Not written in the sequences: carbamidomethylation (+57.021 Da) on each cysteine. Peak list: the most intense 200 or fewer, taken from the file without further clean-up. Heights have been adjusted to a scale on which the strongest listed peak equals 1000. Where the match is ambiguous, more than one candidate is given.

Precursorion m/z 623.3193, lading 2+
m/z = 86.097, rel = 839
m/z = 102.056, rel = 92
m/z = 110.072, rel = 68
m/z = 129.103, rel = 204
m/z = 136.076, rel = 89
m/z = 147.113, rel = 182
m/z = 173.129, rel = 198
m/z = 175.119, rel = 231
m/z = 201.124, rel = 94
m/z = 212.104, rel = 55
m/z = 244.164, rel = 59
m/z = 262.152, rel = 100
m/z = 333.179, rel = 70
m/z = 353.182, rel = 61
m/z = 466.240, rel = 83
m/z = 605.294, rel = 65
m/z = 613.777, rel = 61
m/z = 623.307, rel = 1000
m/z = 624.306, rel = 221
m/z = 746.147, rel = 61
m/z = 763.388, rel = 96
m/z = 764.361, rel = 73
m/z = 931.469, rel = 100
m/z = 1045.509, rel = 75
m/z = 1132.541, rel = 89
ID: LSGGPASTLEGEK - 99%
Molecular formula: C52H88N14O21 | Mass error: -0.6 ppm | Intensity explained: 51% | Backbone bonds with an ion: 6 of 12 | Protein's organism: Paracoccus denitrificans | Residues the ladder does not order: P5-A6, S7-E10, G11-E12
Fragment assignments:
86.10  Imm-L/I
102.06  Imm-E
129.10  y1-H2O
147.11  y1
173.13  a2
201.12  b2
212.10  internal GGP
333.18  y3
466.24  y9 2+
763.39  y7
931.47  y9
1045.51  y11
1132.54  y12

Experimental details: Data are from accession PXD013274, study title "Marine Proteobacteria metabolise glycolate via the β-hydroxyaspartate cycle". Species of origin: Paracoccus denitrificans PD1222. Sample conditions: strain: PD1222; material: cells; time: mid-exponential phase; extract: SDS lysate, tryptic peptides (SP3). Enzymatic digestion was performed using trypsin. Spectra were acquired on Q Exactive.